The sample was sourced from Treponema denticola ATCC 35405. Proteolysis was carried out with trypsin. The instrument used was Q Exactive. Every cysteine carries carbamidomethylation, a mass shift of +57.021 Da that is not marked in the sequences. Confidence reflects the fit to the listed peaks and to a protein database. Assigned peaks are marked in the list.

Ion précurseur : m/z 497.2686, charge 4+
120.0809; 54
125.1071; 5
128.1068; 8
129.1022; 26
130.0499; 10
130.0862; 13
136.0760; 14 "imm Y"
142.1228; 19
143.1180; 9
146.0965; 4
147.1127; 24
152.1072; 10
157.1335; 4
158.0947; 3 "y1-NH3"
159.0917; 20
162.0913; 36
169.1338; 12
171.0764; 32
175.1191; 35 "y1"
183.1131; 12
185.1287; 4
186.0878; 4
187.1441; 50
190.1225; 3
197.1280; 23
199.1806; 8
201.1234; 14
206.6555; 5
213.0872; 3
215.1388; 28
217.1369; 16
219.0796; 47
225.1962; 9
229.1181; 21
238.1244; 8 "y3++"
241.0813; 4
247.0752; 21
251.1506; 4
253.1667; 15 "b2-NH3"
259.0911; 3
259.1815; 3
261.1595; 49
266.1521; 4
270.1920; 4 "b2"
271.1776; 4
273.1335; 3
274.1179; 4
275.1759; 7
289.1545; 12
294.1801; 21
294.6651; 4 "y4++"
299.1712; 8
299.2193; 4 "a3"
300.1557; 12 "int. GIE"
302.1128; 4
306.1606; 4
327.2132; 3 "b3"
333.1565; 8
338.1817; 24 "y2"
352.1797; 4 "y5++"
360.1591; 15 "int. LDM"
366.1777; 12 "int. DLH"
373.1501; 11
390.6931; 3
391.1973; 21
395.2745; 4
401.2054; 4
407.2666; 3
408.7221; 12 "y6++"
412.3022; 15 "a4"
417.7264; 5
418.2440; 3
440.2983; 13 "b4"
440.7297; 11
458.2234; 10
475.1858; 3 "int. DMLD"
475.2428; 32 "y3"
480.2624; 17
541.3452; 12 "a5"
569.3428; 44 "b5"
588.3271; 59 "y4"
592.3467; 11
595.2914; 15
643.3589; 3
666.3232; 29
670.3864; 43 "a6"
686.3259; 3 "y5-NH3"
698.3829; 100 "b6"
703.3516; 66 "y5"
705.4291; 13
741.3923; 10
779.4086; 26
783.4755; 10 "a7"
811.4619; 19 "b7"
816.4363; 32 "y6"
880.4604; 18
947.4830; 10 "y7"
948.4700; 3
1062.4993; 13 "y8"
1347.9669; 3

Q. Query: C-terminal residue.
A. Arginine, i.e. R.

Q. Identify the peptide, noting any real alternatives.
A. LRGIEEILDMLDLHYR - 99%

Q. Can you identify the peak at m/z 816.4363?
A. Peak m/z 816.4363 -> y6: the last 6 residues (LDLHYR), charge 1+.